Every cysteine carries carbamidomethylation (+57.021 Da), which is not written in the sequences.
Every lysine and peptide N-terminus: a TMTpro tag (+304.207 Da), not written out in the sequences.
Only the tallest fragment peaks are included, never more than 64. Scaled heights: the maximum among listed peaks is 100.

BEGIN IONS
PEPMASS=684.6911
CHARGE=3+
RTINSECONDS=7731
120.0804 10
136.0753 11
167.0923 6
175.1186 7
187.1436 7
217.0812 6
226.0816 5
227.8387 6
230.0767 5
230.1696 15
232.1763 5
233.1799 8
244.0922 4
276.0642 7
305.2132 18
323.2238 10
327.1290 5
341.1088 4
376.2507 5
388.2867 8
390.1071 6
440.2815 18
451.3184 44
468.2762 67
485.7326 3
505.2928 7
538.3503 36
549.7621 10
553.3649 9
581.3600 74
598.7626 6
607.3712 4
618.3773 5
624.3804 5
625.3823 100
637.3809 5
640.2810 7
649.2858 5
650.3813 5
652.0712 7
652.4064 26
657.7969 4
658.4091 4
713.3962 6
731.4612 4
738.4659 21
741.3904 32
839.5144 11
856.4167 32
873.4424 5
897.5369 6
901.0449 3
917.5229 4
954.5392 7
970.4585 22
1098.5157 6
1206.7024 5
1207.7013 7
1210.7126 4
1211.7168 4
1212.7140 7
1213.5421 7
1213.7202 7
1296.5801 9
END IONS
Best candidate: YICDNQDTISSK
ID confidence: 99%
Mods: only the fixed ones
Theoretical neutral mass: 2051.0491 Da
Precursor mass error: +1.2 ppm
Intensity explained: 69%
Bonds covered: 11 of 11
Protein: Albumin (ALB, P02769)
Location: 286-297
Species: Bos taurus
Observed mass: 2051.051 Da
Residues the ladder does not order: none
Interpreted peaks: 625.3823 (y3), 581.3600 (b2), 468.2762 (b1), 451.3184 (y1), 538.3503 (y2), 741.3904 (b3), 856.4167 (b4), 970.4585 (b5), 738.4659 (y4), 305.2132 (tag ion), 440.2815 (a1), 839.5144 (y5), 136.0753 (imm(Y)), 1296.5801 (b8-H2O), 553.3649 (a2), 954.5392 (y6), 1213.5421 (b7), 276.0642 (int CD), 217.0812 (int DT), 390.1071 (int CDN), 713.3962 (a3), 1098.5157 (b6), 230.0767 (int DN), 607.3712 (y3-H2O), 244.0922 (int QD)

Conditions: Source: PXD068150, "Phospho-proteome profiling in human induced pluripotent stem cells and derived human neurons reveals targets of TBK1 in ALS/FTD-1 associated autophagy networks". The sample is from Homo sapiens. Experimental condition: method: TMTpro 18-plex, Orbitrap HCD MS2. Proteins were digested with trypsin. Note that fragmentation was by HCD.